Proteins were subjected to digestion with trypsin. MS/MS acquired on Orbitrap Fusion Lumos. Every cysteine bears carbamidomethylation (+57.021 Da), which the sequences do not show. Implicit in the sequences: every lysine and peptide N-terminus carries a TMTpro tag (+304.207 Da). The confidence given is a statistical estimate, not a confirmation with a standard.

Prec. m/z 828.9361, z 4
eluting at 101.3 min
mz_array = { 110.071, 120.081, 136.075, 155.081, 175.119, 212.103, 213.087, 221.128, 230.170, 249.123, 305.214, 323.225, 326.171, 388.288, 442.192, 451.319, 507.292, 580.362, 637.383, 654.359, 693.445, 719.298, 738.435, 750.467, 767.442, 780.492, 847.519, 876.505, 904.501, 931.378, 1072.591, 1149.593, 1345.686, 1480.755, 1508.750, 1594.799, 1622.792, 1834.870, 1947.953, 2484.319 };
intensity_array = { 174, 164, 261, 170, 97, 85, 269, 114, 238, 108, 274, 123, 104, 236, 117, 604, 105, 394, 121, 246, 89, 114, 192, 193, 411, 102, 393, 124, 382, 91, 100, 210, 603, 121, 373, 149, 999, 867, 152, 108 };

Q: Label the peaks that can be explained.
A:
* 451.319 = y1
* 580.362 = y2
* 693.445 = y3
* 750.467 = y4
* 847.519 = y5
* 507.292 = b2
* 654.359 = b3
* 767.442 = b4
* 904.501 = b5
* 1072.591 = b7
* 1345.686 = b10
* 1508.750 = b11
* 1622.792 = b12
* 1834.870 = b14
* 1947.953 = b15
* 876.505 = a5
* 1480.755 = a11
* 1594.799 = a12
* 155.081 = internal GP
* 212.103 = internal NP
* 213.087 = internal PD
* 326.171 = internal PDL
* 442.192 = internal PATGD
* 110.071 = H immonium
* 120.081 = F immonium
* 136.075 = Y immonium
* 305.214 = intact tag

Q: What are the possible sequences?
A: {"MAFIHPATGDYNPDLVQAYGPGLEK": "99%"}